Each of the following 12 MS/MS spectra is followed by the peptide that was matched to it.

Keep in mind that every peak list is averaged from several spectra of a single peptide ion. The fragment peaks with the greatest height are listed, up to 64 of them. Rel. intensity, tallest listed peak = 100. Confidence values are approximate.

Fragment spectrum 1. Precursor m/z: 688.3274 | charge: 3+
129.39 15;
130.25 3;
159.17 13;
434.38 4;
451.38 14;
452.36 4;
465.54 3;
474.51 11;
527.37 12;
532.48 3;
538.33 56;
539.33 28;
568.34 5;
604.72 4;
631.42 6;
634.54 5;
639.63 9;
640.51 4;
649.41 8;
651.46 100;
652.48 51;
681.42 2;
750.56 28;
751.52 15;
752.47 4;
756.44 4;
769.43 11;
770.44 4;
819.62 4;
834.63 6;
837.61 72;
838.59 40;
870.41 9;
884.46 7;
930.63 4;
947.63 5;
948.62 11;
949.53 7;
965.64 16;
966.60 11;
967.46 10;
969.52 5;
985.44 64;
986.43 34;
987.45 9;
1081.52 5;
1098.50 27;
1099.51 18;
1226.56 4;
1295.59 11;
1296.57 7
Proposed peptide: TDNSHAEDDLQSVISYLR (good)
Molecular formula: C86H135N25O34
Matched peaks:
y3	451.38
y4	538.33
y5	651.46
y6	750.56
y7	837.61
y8	965.64
b8	870.41
b9	985.44
b10	1098.50
b11	1226.56
y3-NH3	434.38
y7-H2O	819.62
y8-H2O	947.63
y8-NH3	948.62
b10-NH3	1081.52
b12-H2O	1295.59
a5	527.37
y3 iso1	452.36
y5 iso1	652.48
y6 iso1	751.52
y7 iso1	838.59
y8-NH3 iso1	949.53
y8 iso1	966.60
b9 iso1	986.43
b10 iso1	1099.51

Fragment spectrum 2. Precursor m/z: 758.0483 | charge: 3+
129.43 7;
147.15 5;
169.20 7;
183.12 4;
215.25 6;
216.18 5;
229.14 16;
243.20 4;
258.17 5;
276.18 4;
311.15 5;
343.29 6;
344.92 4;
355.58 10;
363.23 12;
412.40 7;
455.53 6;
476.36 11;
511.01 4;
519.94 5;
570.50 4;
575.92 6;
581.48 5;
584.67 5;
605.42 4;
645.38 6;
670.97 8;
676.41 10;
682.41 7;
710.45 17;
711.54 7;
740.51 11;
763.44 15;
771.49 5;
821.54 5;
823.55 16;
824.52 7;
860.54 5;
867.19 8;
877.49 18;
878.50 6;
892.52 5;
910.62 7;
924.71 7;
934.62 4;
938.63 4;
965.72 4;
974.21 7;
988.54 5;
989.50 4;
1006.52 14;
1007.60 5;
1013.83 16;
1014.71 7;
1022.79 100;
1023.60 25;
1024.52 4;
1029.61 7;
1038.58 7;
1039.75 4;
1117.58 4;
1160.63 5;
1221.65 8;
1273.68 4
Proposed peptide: VEPVDRLEISQENGTELSEK (firm)
Molecular formula: C95H158N26O38
Matched peaks:
y1	147.15
y2	276.18
y3	363.23
y4	476.36
y5	605.42
y7	763.44
y8	877.49
y9	1006.52
y11	1221.65
y15^2+	867.19
y16^2+	924.71
y17^2+	974.21
y18^2+	1022.79
b2	229.14
b8	938.63
y2-H2O	258.17
y8-NH3	860.54
y9-H2O	988.54
y10-NH3	1117.58
y18-H2O^2+	1013.83
y18-H2O^3+ or y18-NH3^3+	676.41
y8 iso1	878.50
y9 iso1	1007.60

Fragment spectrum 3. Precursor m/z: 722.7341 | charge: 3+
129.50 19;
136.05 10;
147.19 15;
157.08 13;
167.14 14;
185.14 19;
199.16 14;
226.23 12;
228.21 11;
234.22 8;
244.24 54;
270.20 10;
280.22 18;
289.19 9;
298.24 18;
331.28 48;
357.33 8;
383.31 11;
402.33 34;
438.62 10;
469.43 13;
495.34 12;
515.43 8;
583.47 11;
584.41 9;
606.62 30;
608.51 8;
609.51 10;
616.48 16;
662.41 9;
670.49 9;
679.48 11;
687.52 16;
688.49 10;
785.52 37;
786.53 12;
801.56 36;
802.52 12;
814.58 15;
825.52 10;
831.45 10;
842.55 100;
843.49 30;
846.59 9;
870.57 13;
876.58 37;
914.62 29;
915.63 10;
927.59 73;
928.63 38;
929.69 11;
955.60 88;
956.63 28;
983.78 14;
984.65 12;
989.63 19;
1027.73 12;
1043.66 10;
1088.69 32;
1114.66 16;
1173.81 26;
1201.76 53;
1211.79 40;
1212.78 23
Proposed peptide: RQIANSN[Deamidated]GIPSLINATIAPSK (good) or RQIAN[Deamidated]SNGIPSLINATIAPSK (speculative)
Positional isomers that this scan does not fully resolve.
Molecular formula: C93H160N28O31
Matched peaks for the leading candidate:
y1	147.19
y2	234.22
y3	331.28
y4	402.33
y5	515.43
y6	616.48
y7	687.52
y8	801.56
y9	914.62
y10	1027.73
y11	1114.66
y12	1211.79
y12^2+	606.62
b4	469.43
b5	583.47
b6	670.49
b7	785.52
b8	842.55
b9	955.60
b8-NH3	825.52
a9	927.59
b7 iso1	786.53
y8 iso1	802.52
b8 iso1	843.49
y9 iso1	915.63
b9 iso1	956.63
y12 iso1	1212.78

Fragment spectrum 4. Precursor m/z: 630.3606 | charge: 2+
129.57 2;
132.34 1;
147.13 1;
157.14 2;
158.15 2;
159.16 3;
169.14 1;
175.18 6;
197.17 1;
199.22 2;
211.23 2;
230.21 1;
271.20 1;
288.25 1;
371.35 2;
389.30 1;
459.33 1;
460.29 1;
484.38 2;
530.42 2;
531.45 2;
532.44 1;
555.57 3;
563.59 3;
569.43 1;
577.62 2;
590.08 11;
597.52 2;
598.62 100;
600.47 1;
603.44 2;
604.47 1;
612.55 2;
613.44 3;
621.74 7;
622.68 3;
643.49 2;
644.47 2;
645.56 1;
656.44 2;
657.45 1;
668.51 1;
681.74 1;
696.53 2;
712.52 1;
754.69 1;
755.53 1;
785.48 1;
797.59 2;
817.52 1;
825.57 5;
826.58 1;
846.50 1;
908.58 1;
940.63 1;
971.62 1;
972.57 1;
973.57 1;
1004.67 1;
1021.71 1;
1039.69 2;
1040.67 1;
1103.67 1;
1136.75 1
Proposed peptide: RVVEIVEM[Oxidation]LR (good)
Molecular formula: C54H98N16O16S
Matched peaks:
y1	175.18
b4	484.38
b6	696.53
b7	825.57
y1-H2O	157.14
b7 iso1	826.58

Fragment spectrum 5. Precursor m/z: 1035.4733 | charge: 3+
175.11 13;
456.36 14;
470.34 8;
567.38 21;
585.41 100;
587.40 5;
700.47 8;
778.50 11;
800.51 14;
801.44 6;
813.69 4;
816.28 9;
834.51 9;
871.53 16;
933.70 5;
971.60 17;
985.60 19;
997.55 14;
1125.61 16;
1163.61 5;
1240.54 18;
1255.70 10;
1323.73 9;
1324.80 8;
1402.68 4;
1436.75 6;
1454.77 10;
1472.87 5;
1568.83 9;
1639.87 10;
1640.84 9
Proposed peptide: SYLLHYGYQDTLNAFDM[Oxidation]ANATDPPTNR (good)
Molecular formula: C136H198N36O46S
Matched peaks:
y1	175.11
y7	800.51
y8	871.53
y9	985.60
b7	834.51
b8	997.55
b9	1125.61
b10	1240.54
b12	1454.77
b13	1568.83
b14	1639.87
y4-NH3	470.34
y5-NH3	567.38
b11-H2O	1323.73
b12-H2O	1436.75
y7 iso1	801.44
b11-H2O iso1	1324.80
b14 iso1	1640.84

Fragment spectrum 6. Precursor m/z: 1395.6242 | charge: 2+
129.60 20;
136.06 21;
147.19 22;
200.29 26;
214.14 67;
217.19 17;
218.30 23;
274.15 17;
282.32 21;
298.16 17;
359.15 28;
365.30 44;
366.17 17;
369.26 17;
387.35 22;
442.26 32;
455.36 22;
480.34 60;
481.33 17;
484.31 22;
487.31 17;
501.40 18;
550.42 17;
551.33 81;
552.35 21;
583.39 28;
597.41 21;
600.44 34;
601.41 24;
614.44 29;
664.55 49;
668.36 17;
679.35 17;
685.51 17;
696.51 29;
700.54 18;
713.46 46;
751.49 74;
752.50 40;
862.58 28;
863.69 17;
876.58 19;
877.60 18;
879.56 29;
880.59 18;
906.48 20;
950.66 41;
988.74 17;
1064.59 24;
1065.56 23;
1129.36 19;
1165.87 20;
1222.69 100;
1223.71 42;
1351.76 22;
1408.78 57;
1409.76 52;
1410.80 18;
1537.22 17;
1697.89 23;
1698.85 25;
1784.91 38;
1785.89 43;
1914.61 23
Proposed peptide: VNIDTGLYESC[Carbamidomethyl]EGEGTN[Deamidated]AQSLADFAK (good)
Molecular formula: C117H180N30O47S
Matched peaks:
y1	147.19
y2	218.30
y3	365.30
y4	480.34
y5	551.33
y6	664.55
y7	751.49
y8	879.56
y9	950.66
y12	1223.71
y14	1409.76
y16	1698.85
y17	1785.89
b2	214.14
b4	442.26
b6	600.44
b7	713.46
b8	876.58
y2-H2O	200.29
y8-NH3	862.58
b6-NH3	583.39
a7	685.51
a10	1064.59
b7-NH3 or y14-H2O^2+	696.51
Imm-Y	136.06
y4 iso1	481.33
y5 iso1	552.35
y7 iso1	752.50
y8-NH3 iso1	863.69
y8 iso1	880.59
y14 iso1	1410.80

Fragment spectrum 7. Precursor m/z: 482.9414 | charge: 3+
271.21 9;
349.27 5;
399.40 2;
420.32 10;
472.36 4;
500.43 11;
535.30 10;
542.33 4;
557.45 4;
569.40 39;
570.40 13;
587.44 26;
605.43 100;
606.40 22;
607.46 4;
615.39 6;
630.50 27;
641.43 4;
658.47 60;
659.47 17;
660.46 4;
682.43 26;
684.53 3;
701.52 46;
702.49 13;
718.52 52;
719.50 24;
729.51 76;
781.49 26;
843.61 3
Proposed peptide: RVLMSAALSTELR (good)
Molecular formula: C61H111N19O19S
Matched peaks:
y5	605.43
y6	718.52
b4	500.43
b6	658.47
b7	729.51
y2-NH3	271.21
y3-H2O	399.40
y8-NH3	843.61
b5-H2O	569.40
b6-NH3	641.43
a4	472.36
a6	630.50
b5 or y5-H2O	587.44
y6-NH3 or a7	701.52
y5 iso1	606.40
b6 iso1	659.47
y6 iso1	719.50

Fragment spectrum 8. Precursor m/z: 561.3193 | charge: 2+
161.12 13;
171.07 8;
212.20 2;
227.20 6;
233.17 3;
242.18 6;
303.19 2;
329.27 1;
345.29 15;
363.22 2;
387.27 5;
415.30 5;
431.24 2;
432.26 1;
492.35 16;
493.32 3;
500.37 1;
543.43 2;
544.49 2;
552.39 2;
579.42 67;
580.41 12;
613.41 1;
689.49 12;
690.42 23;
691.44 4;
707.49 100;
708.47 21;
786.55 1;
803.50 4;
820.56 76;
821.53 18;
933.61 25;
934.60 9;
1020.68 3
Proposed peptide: TSLLQSFIGR (firm)
Molecular formula: C50H84N14O15
Matched peaks:
y3	345.29
y4	492.35
y5	579.42
y6	707.49
y7	820.56
y8	933.61
y9	1020.68
b4	415.30
b5	543.43
y6-H2O	689.49
y6-NH3	690.42
y7-NH3	803.50
b2-H2O	171.07
b6-NH3	613.41
a2	161.12
a4	387.27
y4 iso1	493.32
y5 iso1	580.41
y6-NH3 iso1	691.44
y6 iso1	708.47
y7 iso1	821.53
y8 iso1	934.60

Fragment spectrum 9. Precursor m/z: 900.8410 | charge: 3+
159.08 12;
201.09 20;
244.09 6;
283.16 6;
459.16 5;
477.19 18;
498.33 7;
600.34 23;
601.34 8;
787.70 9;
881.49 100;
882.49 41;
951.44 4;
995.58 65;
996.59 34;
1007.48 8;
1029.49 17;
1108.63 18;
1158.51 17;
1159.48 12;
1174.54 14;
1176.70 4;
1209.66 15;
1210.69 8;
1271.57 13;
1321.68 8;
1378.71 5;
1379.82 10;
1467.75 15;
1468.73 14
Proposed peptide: SLFEINQDKVFGLTINPAILQAIR (firm)
Molecular formula: C124H202N32O35
Matched peaks:
y4^2+	244.09
y5	600.34
y8	881.49
y9	995.58
y9^2+	498.33
y10	1108.63
y11	1209.66
y13	1379.82
b2	201.09
b4	477.19
b10	1174.54
b11	1321.68
b12	1378.71
b4-H2O	459.16
y5 iso1	601.34
y8 iso1	882.49
y9 iso1	996.59
y11 iso1	1210.69

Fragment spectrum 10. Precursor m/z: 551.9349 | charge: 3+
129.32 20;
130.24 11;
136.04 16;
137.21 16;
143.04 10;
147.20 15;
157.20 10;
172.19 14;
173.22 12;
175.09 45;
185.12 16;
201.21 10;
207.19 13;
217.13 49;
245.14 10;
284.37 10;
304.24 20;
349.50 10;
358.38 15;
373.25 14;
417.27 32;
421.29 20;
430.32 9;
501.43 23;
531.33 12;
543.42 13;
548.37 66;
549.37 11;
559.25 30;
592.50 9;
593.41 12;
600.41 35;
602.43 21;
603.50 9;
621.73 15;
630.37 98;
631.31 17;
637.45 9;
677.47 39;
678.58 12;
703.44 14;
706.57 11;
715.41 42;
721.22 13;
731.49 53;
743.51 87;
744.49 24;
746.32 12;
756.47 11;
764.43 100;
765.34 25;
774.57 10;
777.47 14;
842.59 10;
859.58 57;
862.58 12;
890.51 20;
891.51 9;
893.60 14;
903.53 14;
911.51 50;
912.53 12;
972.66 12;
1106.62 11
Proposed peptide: SDRAEAIFSEMIER (firm)
Molecular formula: C69H112N20O25S
Matched peaks:
y2	304.24
y3	417.27
y4	548.37
y5	677.47
y6	764.43
y7	911.51
b4	430.32
b5	559.25
b6	630.37
b7	743.51
b8	890.51
b10	1106.62
y1-H2O	157.20
b2-H2O	185.12
b13-H2O^2+	731.49
y1 or a2	175.09
y4-NH3 or a5	531.33
y4 iso1	549.37
b6 iso1	631.31
y5 iso1	678.58
b7 iso1	744.49
y6 iso1	765.34
b8 iso1	891.51
y7 iso1	912.53

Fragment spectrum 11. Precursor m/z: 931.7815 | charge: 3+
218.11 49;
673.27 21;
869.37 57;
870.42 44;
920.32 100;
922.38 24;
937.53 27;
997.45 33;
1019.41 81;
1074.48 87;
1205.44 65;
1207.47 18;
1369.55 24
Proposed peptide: SINWRPDKPSMLYWVETQDGGDAK (good)
Molecular formula: C124H185N33O39S
Matched peaks:
y2	218.11
y9	920.32
y10	1019.41
y11	1205.44
b7	869.37
b8	997.45
b15^2+	937.53
y7-NH3	673.27

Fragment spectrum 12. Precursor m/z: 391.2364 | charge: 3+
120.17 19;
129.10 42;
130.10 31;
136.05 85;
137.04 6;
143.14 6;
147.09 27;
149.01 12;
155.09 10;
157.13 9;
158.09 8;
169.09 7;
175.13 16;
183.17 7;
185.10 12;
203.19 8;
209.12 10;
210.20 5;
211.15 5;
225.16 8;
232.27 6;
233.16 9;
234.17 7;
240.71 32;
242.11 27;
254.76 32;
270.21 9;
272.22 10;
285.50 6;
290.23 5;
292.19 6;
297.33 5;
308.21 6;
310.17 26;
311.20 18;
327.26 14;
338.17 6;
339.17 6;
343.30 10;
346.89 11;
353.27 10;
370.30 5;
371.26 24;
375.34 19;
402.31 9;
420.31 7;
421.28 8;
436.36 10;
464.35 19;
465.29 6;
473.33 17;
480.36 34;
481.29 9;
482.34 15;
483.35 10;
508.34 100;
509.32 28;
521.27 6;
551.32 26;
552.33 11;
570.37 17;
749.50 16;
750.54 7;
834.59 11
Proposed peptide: RLTHIAGLYK (firm)
Molecular formula: C54H90N16O13
Matched peaks:
y1	147.09
y2	310.17
y4	480.36
y4^2+	240.71
y5	551.32
b2	270.21
b3	371.26
b4^2+	254.76
b6^2+	346.89
b7	749.50
b7^2+	375.34
y2-H2O	292.19
b3-H2O	353.27
a3	343.30
a1 or y1-H2O	129.10
b4 or y9^2+	508.34
Imm-Y	136.05
y4 iso1	481.29
y5 iso1	552.33
b7 iso1	750.54

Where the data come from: Derived from Zea mays. Fragmentation technique: HCD. Fragment m/z values are accurate only to about 0.5.